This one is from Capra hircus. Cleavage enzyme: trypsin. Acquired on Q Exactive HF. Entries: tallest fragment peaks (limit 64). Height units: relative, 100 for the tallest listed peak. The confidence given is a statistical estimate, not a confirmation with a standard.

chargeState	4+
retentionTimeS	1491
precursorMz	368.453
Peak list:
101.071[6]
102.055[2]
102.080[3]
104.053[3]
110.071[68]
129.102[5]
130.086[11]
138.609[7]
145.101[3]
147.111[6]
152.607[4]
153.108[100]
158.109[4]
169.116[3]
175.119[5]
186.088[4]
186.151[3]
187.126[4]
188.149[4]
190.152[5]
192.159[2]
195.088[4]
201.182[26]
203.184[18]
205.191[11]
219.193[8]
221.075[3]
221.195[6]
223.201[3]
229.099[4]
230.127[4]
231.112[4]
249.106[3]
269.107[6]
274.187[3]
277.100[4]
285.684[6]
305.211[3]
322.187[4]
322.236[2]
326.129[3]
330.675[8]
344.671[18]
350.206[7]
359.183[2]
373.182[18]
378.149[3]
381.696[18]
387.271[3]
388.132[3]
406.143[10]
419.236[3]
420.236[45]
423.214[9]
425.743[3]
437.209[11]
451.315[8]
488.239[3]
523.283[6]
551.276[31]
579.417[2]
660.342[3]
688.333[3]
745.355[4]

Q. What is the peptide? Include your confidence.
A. (+304.21)-DMHGQFK(+304.21)
Est. probability: 98%
Alternatives: n/a

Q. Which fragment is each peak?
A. 101.07: Q immonium, 104.05: M immonium, 110.07: H immonium, 305.21: whole tag, 344.67: b3++, 373.18: b4++, 420.24: b1, 437.21: b5++, 451.32: y1, 523.28: a2, 551.28: b2, 660.34: a3, 688.33: b3, 745.36: b4

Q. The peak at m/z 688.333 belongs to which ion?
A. m/z: 688.333 | Ion: b3 | Description: the first 3 residues (DMH), charge 1+

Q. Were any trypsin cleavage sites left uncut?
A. No.

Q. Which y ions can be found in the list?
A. y1.

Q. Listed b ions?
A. b1, b2, b3, b4 and b5.